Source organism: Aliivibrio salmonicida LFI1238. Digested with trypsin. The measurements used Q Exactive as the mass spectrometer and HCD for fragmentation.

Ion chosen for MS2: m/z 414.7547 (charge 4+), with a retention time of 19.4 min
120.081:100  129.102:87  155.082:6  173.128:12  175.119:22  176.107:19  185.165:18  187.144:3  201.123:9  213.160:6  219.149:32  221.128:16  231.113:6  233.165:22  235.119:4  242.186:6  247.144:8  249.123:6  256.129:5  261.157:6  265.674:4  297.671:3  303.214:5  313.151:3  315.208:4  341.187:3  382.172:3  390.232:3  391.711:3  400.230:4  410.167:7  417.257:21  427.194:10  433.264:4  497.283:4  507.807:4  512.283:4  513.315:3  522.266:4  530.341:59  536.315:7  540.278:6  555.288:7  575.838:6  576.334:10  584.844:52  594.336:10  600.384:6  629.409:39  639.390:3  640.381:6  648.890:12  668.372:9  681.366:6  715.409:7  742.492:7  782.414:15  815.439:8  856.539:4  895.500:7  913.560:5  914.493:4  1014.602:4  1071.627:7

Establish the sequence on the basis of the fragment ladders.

Precursor at m/z 414.7547 and 4+, hence neutral mass 1654.990 Da.

y ions read from the C-terminal end; the starting point is water plus a proton (19.018):
y1 175.119: +156.101 = R
y2 303.214: +128.095 = K
y3 417.257: +114.043 = N
y4 530.341: +113.084 = L/I
y5 629.409: +99.068 = V
y6 742.492: +113.083 = L/I
y7 856.539: +114.047 = N
y8 913.560: +57.021 = G
y9 1014.602: +101.042 = T
y10 1071.627: +57.025 = G
Interval from the last y ion to the full peptide (MH+): 584.37 = an unread stretch

The steps fix <584.37>GTGNLVLNKR, where a mass stands for residues that they leave open. Each L may be isoleucine.

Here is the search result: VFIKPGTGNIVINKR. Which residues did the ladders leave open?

VFIKP accounts for the 584.37 gap (calc. 584.369).
Calculated mass 1654.988 Da; observed 1654.990 Da.

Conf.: confident, 99%
Assigned peaks:
imm. F: 120.081
PG internal: 155.082
y1: 175.119
IV-CO internal: 185.165
IV internal: 213.160
a2: 219.149
IK internal: 242.186
b2: 247.144
PGT internal: 256.129
y4++: 265.674
y2: 303.214
PGTG internal: 313.151
y5++: 315.208
y11+++: 390.232
y3-NH3: 400.230
y3: 417.257
PGTGN internal: 427.194
y9++: 507.807
y4-NH3: 513.315
y4: 530.341
y10++: 536.315
PGTGNI internal: 540.278
y11-H2O++: 575.838
y11-NH3++: 576.334
y11++: 584.844
y5: 629.409
y12-NH3++: 640.381
y12++: 648.890
y6: 742.492
y7: 856.539
y8: 913.560
y9: 1014.602
y10: 1071.627
Likely also present: FTVLTSPHVNK, 3+, precursor 414.90. Ions: b2 249.123, y2 261.157, y4 497.283, y5 594.336, y6 681.366, y7 782.414, y8 895.500